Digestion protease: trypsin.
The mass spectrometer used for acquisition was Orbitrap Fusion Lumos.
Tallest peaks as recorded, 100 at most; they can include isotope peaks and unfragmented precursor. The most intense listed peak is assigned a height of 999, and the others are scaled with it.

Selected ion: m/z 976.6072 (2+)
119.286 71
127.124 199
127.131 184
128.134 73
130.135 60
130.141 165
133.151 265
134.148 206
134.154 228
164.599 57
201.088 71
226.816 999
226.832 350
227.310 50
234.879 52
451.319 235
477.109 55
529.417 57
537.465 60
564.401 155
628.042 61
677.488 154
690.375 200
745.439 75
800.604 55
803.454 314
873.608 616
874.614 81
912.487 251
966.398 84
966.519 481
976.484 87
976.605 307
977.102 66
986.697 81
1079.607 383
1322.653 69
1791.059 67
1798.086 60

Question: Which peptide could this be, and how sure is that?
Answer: [+304.2071]-GAEQIYIPVLIK[+304.2071]
ID confidence: 0.99

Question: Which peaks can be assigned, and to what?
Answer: 873.608 y5 | 966.519 b6 | 1079.607 b7 | 803.454 b5 | 976.605 prec++ | 133.151 reporter | 451.319 y1 | 134.154 reporter | 134.148 reporter | 690.375 b4 | 127.124 reporter | 127.131 reporter | 130.141 reporter | 564.401 y2 | 677.488 y3 | 986.697 y6 | 874.614 y5 iso1 | 128.134 reporter | 201.088 int. AE | 977.102 prec++ iso1 | 130.135 reporter

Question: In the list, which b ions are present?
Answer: b4, b5, b6 and b7.

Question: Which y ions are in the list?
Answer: y1, y2, y3, y5 and y6.

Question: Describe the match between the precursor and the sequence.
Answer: Referenced to the computed m/z of 976.6074, the error is -0.2 ppm.